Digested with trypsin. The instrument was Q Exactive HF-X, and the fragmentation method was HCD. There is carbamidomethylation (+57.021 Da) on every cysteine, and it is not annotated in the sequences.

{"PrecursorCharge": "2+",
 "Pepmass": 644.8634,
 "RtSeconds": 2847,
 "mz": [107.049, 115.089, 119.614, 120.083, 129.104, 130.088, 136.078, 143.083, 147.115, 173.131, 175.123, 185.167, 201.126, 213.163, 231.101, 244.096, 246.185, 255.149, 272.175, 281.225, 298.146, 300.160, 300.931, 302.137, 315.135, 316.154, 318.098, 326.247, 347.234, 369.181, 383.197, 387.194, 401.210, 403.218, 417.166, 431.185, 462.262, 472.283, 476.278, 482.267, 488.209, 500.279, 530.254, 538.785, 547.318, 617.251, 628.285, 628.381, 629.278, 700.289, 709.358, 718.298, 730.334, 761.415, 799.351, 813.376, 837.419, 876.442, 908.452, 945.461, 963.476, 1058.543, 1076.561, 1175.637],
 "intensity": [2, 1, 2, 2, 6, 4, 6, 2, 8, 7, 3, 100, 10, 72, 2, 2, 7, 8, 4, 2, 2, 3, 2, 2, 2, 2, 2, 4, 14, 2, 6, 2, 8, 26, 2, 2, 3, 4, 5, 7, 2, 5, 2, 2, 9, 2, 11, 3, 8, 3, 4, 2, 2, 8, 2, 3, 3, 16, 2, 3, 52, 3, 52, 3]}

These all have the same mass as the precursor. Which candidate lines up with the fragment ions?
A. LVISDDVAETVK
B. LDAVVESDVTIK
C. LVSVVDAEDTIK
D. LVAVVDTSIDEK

A, namely LVISDDVAETVK. How many b and y ions match? 13 for A, 3 for B, 6 for C and 5 for D.

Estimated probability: 99%
Fragment assignments:
y(1)-H2O	129.104
y(1)-NH3	130.088
y(1)	147.115
internal-IS-CO	173.131
a(2)	185.167
internal-IS	201.126
b(2)	213.163
internal-ET	231.101
y(2)	246.185
internal-ISD-H2O	298.146
internal-VAE	300.160
internal-AET	302.137
internal-ISD	316.154
internal-SDD	318.098
b(3)	326.247
y(3)	347.234
internal-VAET	401.210
internal-SDDV	417.166
internal-ISDD	431.185
y(4)	476.278
y(10)^2	538.785
y(5)	547.318
y(6)-H2O	628.381
y(7)	761.415
y(8)	876.442
y(9)-H2O	945.461
y(9)	963.476
y(10)-H2O	1058.543
y(10)	1076.561
y(11)	1175.637